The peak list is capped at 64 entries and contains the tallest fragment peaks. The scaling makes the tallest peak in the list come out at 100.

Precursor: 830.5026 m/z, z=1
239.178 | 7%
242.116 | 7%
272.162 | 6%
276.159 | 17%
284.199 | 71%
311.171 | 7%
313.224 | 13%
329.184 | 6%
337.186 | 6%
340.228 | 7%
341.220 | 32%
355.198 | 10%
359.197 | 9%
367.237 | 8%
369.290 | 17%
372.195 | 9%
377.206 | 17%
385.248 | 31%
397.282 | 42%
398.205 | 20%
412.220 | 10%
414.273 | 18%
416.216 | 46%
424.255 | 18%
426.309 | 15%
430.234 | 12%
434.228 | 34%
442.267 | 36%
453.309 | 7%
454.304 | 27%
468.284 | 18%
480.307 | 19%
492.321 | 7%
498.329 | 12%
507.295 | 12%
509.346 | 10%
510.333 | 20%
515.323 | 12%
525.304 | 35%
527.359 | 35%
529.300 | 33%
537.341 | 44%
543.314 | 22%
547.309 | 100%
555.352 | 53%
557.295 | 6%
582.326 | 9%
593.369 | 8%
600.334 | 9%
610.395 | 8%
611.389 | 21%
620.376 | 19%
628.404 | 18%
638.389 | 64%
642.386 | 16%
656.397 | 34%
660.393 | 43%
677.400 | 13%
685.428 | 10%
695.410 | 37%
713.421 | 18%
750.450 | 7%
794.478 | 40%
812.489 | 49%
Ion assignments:
| m/z | ion |
|---|---|
| 272.16 | internal-IGT |
| 276.16 | y3 |
| 284.20 | b3 |
| 359.20 | y4-H2O |
| 369.29 | a4 |
| 377.21 | y4 |
| 385.25 | internal-LIGT |
| 397.28 | b4 |
| 416.22 | y5-H2O |
| 426.31 | a5 |
| 434.23 | y5 |
| 454.30 | b5 |
| 527.36 | a6 |
| 529.30 | y6-H2O |
| 537.34 | b6-H2O |
| 547.31 | y6 |
| 555.35 | b6 |
| 628.40 | a7 |
| 638.39 | b7-H2O |
| 642.39 | y7-H2O |
| 656.40 | b7 |
| 660.39 | y7 |
| 685.43 | a8 |
| 695.41 | b8-H2O |
| 713.42 | b8 |
| 812.49 | parent-H2O |
Sequence: GLLIGTTGV
Reliability: 98%
PTMs: none
Molecular formula: C37H67N9O12
Precursor error: +5.3 ppm
Intensity explained: 62%
Cleavages seen: 7 of 8
From protein: Suppressor of cytokine signaling 6 (SOCS6, O14544)
Residues: 287-295
Neutral mass: 829.495 Da
Residues whose order the peaks leave open: G1-L2

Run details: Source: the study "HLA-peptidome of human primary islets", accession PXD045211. The sample analysed here came from Homo sapiens. Conditions of this sample: material: pancreatic islets; clinical group: non-diabetic donor; treatment: none (untreated); extract: HLA class I-bound peptides (W6/32 immunoprecipitation). Data were acquired on peptides that had not been treated with a protease. Tandem mass spectra were obtained on timsTOF SCP.